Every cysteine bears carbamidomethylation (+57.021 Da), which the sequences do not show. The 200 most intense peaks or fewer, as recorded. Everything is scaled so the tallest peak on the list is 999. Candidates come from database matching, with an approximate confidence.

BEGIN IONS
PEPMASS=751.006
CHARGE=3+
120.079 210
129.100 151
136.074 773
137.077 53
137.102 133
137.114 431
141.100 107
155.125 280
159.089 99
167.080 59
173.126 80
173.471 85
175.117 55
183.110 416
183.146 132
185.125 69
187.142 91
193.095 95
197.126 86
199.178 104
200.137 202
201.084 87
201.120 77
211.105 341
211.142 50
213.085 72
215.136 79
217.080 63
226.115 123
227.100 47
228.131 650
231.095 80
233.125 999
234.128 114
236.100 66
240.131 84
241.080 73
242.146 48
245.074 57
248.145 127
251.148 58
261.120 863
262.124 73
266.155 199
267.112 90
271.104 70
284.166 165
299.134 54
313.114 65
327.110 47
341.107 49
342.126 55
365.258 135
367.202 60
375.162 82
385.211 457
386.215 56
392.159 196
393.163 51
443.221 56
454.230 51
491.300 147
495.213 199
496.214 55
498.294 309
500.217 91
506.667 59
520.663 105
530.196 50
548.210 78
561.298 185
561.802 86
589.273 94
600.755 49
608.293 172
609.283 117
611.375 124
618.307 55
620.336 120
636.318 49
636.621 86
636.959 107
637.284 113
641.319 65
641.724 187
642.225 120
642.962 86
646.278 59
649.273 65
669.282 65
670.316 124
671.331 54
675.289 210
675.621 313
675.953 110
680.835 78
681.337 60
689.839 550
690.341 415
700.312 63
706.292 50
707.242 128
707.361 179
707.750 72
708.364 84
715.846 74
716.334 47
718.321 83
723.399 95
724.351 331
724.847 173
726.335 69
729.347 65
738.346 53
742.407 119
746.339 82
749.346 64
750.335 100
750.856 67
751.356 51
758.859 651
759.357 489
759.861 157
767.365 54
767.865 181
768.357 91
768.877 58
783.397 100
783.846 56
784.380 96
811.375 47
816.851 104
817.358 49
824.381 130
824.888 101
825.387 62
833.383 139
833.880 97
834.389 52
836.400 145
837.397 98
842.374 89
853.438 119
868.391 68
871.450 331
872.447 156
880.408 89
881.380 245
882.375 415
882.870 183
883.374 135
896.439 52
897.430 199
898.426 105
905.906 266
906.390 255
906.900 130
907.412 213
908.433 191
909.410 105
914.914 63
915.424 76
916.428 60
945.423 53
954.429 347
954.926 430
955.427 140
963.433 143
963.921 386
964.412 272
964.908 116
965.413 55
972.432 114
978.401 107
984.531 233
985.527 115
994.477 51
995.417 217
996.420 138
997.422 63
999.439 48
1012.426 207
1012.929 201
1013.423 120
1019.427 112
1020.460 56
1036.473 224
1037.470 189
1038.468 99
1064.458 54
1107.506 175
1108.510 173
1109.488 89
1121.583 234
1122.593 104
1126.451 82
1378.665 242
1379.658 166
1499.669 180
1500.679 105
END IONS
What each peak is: 155.125 (y(1)); 284.166 (y(2)); 385.211 (y(3)); 498.294 (y(4)); 611.375 (y(5)); 742.407 (y(6)); 871.450 (y(7)); 984.531 (y(8)); 1121.583 (y(9)); 561.298 (y(9)++); 641.319 (y(10)++); 1378.665 (y(11)); 689.839 (y(11)++); 816.851 (y(13)++); 882.375 (y(14)++); 963.921 (y(15)++); 1012.426 (y(16)++); 675.289 (y(16)+++); 228.131 (b(2)); 137.114 (y(1)-H2O); 266.155 (y(2)-H2O); 367.202 (y(3)-H2O); 853.438 (y(7)-H2O); 680.835 (y(11)-H2O++); 724.351 (y(12)-H3PO4++); 767.865 (y(13)-H3PO4++); 833.383 (y(14)-H3PO4++); 914.914 (y(15)-H3PO4++); 963.433 (y(16)-H3PO4++); 1020.460 (y(17)-H3PO4++); 211.105 (b(2)-NH3); 200.137 (a(2)); 718.321 (precursor-H3PO4+++); 375.162 (internal NPY); 392.159 (internal PYM); 136.074 (Y immonium); 137.077 (Y immonium 13C); 386.215 (y(3) 13C); 393.163 (internal PYM 13C); 561.802 (y(9)++ 13C); 675.621 (y(16)+++ 13C); 675.953 (y(16)+++ 13C2); 681.337 (y(11)-H2O++ 13C); 690.341 (y(11)++ 13C); 724.847 (y(12)-H3PO4++ 13C); 768.357 (y(13)-H3PO4++ 13C); 817.358 (y(13)++ 13C); 833.880 (y(14)-H3PO4++ 13C); 834.389 (y(14)-H3PO4++ 13C2); 872.447 (y(7) 13C); 882.870 (y(14)++ 13C); 883.374 (y(14)++ 13C2); 915.424 (y(15)-H3PO4++ 13C); 964.412 (y(15)++ 13C); 964.908 (y(15)++ 13C2); 965.413 (y(15)++ 13C3); 985.527 (y(8) 13C); 1012.929 (y(16)++ 13C); 1013.423 (y(16)++ 13C2); 1122.593 (y(9) 13C); 1379.658 (y(11) 13C)
What it could be:
#1 INPYMSS(ph)PCHIEMILTEK(+8), 0.95
Formula: C88[13C]6H152N21[15N]2O32PS3
Calculated monoisotopic mass: 2250.0015 Da
Backbone bonds with an ion: 15 of 17
Source protein: Large ribosomal subunit protein uL22 (RPL17, P18621)
Protein positions: 136-153

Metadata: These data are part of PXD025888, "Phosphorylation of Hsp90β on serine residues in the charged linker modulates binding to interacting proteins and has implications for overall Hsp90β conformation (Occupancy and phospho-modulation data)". This one is from Homo sapiens. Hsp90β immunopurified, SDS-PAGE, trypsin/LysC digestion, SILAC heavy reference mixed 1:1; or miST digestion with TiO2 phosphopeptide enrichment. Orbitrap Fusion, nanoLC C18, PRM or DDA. MS used: Orbitrap Fusion.